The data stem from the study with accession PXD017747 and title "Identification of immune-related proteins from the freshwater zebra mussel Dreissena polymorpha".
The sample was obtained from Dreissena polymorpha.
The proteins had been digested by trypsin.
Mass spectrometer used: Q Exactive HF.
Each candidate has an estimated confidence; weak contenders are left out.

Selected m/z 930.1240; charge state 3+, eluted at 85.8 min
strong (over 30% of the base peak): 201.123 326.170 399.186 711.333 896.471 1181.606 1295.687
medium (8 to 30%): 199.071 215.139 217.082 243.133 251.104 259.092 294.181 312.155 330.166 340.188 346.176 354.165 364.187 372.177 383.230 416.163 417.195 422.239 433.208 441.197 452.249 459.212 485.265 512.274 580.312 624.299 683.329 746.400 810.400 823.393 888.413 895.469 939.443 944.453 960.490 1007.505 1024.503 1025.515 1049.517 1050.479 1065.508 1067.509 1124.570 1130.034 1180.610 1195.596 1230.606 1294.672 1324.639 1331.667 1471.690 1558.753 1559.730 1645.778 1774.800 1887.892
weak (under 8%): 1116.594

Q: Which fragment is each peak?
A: int(ES-H2O) = 199.071 | b2 = 201.123 | int(LE-CO) = 215.139 | int(ES) = 217.082 | int(LE) = 243.133 | int(EE) = 259.092 | y2 = 294.181 | b3-H2O = 312.155 | b3 = 330.166 | int(IEE-H2O) = 354.165 | int(IEE) = 372.177 | b4-H2O = 399.186 | b4 = 417.195 | y3 = 422.239 | int(ESIE) = 459.212 | int(IEEI) = 485.265 | b5-H2O = 512.274 | y5 = 624.299 | y6 = 711.333 | y7 = 810.400 | y14++ = 823.393 | y8 = 939.443 | y16++ = 944.453 | y9-NH3 = 1050.479 | y18++ = 1065.508 | y9 = 1067.509 | y19++ = 1130.034 | y10 = 1195.596 | b11 = 1230.606 | y11 = 1324.639 | y12 = 1471.690 | y13 = 1558.753 | y14 = 1645.778 | y15 = 1774.800 | y16 = 1887.892

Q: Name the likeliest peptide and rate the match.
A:
#1 SLESIEEILESSFEKQEVSSDQFK	90%
Likely interfering peptide: SLYSILGVEPAFQFGTK/2 at m/z 929.00, with b3 = 364.187 | y4 = 452.249 | y5 = 580.312 | y8 = 895.469